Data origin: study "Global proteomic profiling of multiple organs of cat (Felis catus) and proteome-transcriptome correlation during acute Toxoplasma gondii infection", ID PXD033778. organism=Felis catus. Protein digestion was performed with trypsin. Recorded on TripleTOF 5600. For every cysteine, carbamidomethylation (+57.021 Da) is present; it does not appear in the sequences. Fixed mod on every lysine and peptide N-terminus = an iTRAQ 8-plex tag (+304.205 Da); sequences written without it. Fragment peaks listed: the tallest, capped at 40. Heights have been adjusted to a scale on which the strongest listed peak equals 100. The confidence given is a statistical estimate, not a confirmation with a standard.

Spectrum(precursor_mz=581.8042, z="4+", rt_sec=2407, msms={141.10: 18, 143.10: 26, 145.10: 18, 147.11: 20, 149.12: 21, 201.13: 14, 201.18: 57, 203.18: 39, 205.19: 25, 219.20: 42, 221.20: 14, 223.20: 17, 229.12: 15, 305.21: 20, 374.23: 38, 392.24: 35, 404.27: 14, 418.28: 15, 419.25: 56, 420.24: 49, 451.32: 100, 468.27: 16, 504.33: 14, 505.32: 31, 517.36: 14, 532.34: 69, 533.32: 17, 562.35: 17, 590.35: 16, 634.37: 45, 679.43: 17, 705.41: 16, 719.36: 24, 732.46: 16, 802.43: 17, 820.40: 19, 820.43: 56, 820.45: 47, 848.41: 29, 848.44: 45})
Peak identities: y1 (451.32), b1 (419.25), b2 (532.34), b4 (732.46), y2-NH3 (562.35)
Rank 1: NLVTAFSSMDDM(ox)LQK 55%; or NLVTAFSSM(ox)DDMLQK 35%
The peaks do not settle the modification site.
Organism: Felis catus; Precursor neutral mass: 2323.188 Da